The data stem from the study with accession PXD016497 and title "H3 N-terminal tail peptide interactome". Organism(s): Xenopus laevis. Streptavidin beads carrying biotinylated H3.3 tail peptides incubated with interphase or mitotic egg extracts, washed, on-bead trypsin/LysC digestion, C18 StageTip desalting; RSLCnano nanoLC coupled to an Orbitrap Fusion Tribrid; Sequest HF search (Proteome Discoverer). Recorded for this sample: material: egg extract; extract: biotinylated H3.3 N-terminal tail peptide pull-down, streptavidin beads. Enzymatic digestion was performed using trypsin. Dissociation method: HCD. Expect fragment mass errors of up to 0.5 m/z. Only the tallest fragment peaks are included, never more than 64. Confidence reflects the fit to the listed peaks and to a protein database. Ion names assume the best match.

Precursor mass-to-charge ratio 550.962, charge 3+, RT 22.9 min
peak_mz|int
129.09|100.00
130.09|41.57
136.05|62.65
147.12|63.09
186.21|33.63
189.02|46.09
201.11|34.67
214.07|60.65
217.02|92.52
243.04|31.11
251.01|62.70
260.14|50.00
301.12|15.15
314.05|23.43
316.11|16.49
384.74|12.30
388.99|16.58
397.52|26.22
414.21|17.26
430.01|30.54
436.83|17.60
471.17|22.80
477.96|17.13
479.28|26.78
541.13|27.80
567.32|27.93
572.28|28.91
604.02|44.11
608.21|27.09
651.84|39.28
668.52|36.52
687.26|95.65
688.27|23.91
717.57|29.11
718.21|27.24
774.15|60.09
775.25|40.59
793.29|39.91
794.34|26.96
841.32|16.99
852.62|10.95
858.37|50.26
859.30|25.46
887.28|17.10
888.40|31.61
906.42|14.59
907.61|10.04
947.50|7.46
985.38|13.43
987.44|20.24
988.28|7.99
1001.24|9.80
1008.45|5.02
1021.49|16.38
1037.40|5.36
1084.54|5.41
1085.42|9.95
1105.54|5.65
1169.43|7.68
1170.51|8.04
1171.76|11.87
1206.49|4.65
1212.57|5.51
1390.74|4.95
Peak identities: y(1) +K at 147.12; y(2) +L at 260.14; y(5) +HAV at 567.32; y(7) +PE at 793.29; y(8) +L at 906.42; y(9) +D at 1021.49; y(11) +GK at 1206.49; y(11)++ at 604.02; y(12)++ +E at 668.52; y(13)++ +V at 718.21; y(13)+++ at 479.28; b(2) +SE at 217.02; b(3) +V at 316.11; b(8) at 858.37; b(8)++ at 430.01; b(10) +PE at 1084.54; y(1)-H2O at 129.09; b(8)-NH3 at 841.32; b(13)-H2O++ at 687.26; a(2) at 189.02; b(8) isotope at 859.30; y(8) isotope at 907.61
Sequences that fit:
  SEVEGKDLPEHAVLK | 99%
Molecular formula: C72H119N19O25; Theoretical neutral mass: 1649.8625 Da; Intensity explained: 46%; Bonds covered: 9 of 14; Precursor neutral mass: 1649.864 Da; Residues whose order the peaks leave open: S1-E2, G5-K6, P9-E10, H11-V13